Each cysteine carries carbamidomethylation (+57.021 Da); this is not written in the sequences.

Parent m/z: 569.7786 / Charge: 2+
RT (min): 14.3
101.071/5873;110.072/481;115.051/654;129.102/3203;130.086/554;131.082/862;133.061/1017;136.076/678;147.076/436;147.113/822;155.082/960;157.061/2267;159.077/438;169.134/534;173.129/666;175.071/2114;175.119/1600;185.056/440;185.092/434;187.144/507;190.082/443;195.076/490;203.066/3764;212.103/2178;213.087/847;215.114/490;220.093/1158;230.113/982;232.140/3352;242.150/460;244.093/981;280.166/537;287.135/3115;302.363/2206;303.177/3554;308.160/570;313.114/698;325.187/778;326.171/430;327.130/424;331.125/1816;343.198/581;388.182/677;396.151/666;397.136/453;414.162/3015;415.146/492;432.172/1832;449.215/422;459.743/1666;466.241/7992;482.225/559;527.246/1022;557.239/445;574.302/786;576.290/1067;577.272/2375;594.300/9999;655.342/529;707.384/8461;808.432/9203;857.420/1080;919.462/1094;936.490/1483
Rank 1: SDQTLQYAGR [99%]
Molecular formula: C47H75N15O18 | Precursor mass error: +1.0 ppm | Cleavages seen: 8 of 9 | Order taken from the database: S1-D2
Interpreted peaks:
mz,ion
594.300,y5
808.432,y7
707.384,y6
466.241,y4
101.071,Q immonium
203.066,b2
303.177,y3
232.140,y2
414.162,b4-H2O
577.272,y5-NH3
212.103,int QT-H2O
175.071,a2
432.172,b4
331.125,b3
459.743,y8-H2O 2+
175.119,y1
936.490,y8
919.462,y8-NH3
527.246,b5-H2O
230.113,int QT
244.093,int DQ
325.187,int QTL-H2O
313.114,b3-H2O
136.076,Y immonium
343.198,int QTL
415.146,b4-NH3
215.114,y2-NH3
242.150,int LQ
185.056,b2-H2O
449.215,y4-NH3

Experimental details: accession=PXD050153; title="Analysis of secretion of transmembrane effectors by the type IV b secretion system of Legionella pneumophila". Source organism: Legionella pneumophila. Protease: trypsin. Spectra were recorded on Q Exactive using HCD fragmentation.